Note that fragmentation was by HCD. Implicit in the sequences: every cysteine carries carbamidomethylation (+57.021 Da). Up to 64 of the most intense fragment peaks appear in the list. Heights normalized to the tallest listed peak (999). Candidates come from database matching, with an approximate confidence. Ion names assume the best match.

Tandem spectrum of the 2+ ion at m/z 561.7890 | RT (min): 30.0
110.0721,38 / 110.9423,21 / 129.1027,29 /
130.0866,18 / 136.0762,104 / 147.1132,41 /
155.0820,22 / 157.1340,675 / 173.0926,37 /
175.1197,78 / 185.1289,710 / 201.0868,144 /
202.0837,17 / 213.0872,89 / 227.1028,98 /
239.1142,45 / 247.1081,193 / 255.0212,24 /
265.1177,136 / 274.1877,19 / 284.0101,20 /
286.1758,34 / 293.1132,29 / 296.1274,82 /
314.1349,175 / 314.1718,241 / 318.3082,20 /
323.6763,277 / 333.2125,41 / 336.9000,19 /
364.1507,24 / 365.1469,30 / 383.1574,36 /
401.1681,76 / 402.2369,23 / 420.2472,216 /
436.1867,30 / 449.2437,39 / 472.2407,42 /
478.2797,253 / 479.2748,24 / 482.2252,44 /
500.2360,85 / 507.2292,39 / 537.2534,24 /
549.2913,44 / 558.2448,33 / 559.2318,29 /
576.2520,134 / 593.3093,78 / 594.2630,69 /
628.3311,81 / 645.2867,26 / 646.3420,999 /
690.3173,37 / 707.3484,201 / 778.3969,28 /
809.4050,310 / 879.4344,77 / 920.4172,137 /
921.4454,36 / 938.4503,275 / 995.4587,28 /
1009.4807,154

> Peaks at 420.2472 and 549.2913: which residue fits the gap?
That is a gap of 129.0441, so it matches glutamate (E) (residue mass 129.0426).

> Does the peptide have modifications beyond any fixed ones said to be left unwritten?
No, none to report.

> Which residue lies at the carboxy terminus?
Lysine (K)

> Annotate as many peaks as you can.
129.1027 [y1-H2O], 130.0866 [y1-NH3], 136.0762 [Y immonium], 147.1132 [y1], 157.1340 [a2], 173.0926 [internal AE-CO], 185.1289 [b2], 201.0868 [internal AE], 227.1028 [internal PE], 265.1177 [internal EY-CO], 286.1758 [a3], 293.1132 [internal EY], 296.1274 [internal PES-H2O], 314.1349 [internal PES], 314.1718 [b3], 323.6763 [y6^2], 333.2125 [y3], 364.1507 [internal AEY], 401.1681 [internal PESS], 402.2369 [y4-H2O], 420.2472 [y4], 500.2360 [internal PESSV], 549.2913 [y5], 628.3311 [y6-H2O], 646.3420 [y6], 809.4050 [y7], 938.4503 [y8], 1009.4807 [y9]

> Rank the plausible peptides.
LAEYPESSVK
Confidence in the match: confident
Next best: none